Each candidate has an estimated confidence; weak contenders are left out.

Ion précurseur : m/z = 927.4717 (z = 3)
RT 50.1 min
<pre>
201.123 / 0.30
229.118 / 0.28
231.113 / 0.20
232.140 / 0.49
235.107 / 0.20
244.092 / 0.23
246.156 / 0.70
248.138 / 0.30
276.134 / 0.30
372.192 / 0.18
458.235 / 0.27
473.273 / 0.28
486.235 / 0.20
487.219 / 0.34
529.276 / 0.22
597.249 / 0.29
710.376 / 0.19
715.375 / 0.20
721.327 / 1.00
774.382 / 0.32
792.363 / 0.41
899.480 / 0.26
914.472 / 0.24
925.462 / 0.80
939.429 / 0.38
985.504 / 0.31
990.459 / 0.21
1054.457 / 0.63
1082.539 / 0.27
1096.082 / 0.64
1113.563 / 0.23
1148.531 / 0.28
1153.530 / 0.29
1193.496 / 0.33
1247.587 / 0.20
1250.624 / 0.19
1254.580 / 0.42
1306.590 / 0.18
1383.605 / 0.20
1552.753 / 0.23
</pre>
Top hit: QFIDLGSGLPTVSNTHQAAQSVAPDAR (90%)
Theoretical neutral mass: 2779.3889 Da | Intensity explained: 38% | Bond coverage: 12 of 26 | Protein: SAM-dependent methyltransferase (FRAAL4707, Q0RGN9) | Measured neutral mass: 2779.393 Da | Stretches of unproven order: Q1-F2, I3-L5, G6-L9, P10-V12, S13-T15, A19-Q20, S21-V22, P24-D25, A26-R27
Explained peaks: 246.156 = y2, 458.235 = y4, 529.276 = y5, 715.375 = y7, 914.472 = y9, 985.504 = y10, 1113.563 = y11, 1250.624 = y12, 1552.753 = y15, 925.462 = y18²⁺, 1082.539 = y22²⁺, 276.134 = b2, 372.192 = b3-NH3, 486.235 = b4-H2O, 487.219 = b4-NH3, 248.138 = a2
Probable second peptide in the scan: DIDQETVDFAPNYDGR (2+), giving 229.118 = b2, 232.140 = y2, 721.327 = y6, 792.363 = y7, 939.429 = y8, 1054.457 = y9, 1153.530 = y10, 1254.580 = y11

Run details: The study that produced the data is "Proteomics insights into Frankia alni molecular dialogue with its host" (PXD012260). Sample origin: Frankia alni ACN14a. The sample: strain: ACN14a. The proteins underwent trypsin digestion. The spectra were recorded on Q Exactive.